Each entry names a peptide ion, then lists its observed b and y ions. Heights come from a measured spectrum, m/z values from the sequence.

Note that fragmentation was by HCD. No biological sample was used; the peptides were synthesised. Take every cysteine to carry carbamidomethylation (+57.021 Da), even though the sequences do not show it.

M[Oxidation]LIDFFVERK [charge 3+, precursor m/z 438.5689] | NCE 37
147.113 [6] <y1>;
152.111 [4] <y2²⁺>;
261.127 [13] <b2>;
266.166 [6] <y4²⁺>;
303.214 [25] <y2>;
339.700 [9] <y5²⁺>;
374.211 [9] <b3>;
413.235 [6] <y6²⁺>;
432.257 [67] <y3>;
470.748 [5] <y7²⁺>;
489.238 [8] <b4>;
527.290 [3] <y8²⁺>;
531.325 [100] <y4>;
678.393 [36] <y5>;
825.462 [13] <y6>;
940.489 [15] <y7>

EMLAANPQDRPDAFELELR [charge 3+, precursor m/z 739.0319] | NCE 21
261.090 [21] <b2>;
288.203 [2] <y2>;
374.174 [11] <b3>;
445.212 [6] <b4>;
516.249 [4] <b5>;
530.330 [2] <y4>;
545.282 [1] <y9²⁺>;
623.333 [3] <y10²⁺>;
630.292 [3] <b6>;
659.372 [1] <y5>;
680.846 [4] <y11²⁺>;
727.344 [8] <b7>;
744.876 [2] <y12²⁺>;
793.402 [100] <y13²⁺>;
806.441 [1] <y6>;
850.424 [75] <y14²⁺>;
885.942 [80] <y15²⁺>;
921.461 [70] <y16²⁺>;
978.003 [46] <y17²⁺>;
1089.557 [2] <y9>

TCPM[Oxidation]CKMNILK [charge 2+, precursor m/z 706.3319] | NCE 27
147.113 [8] <y1>;
260.197 [8] <y2>;
262.086 [32] <b2>;
373.281 [2] <y3>;
487.324 [2] <y4>;
520.195 [3] <b8²⁺>;
575.793 [100] <y9²⁺>;
576.737 [6] <b9²⁺>;
618.364 [2] <y5>;
633.279 [2] <b10²⁺>;
655.808 [7] <y10²⁺>;
666.204 [2] <b5>;
906.490 [4] <y7>;
1039.383 [2] <b8>;
1150.578 [40] <y9>;
1152.467 [7] <b9>;
1265.551 [3] <b10>

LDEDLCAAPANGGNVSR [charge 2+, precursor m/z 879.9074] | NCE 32
175.119 [7] <y1>;
229.118 [13] <b2>;
262.151 [4] <y2>;
358.161 [5] <b3>;
436.223 [2] <y9²⁺>;
473.188 [16] <b4>;
586.272 [3] <b5>;
587.275 [2] <y12²⁺>;
589.305 [4] <y6>;
703.348 [4] <y7>;
746.303 [2] <b6>;
774.385 [4] <y8>;
817.340 [2] <b7>;
871.438 [100] <y9>;
888.377 [1] <b8>;
942.475 [30] <y10>;
1013.512 [27] <y11>;
1173.543 [28] <y12>;
1286.627 [4] <y13>;
1401.654 [2] <y14>

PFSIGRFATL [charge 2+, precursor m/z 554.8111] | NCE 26
132.102 [5] <y1>;
233.150 [9] <y2>;
245.128 [30] <b2>;
332.160 [13] <b3>;
403.221 [1] <b7²⁺>;
438.740 [6] <b8²⁺>;
445.245 [2] <b4>;
489.264 [14] <b9²⁺>;
506.285 [2] <y9²⁺>;
607.356 [2] <y5>;
658.367 [2] <b6>;
664.378 [25] <y6>;
777.462 [15] <y7>;
805.436 [2] <b7>;
864.494 [100] <y8>;
876.473 [10] <b8>;
977.520 [5] <b9>;
1011.562 [36] <y9>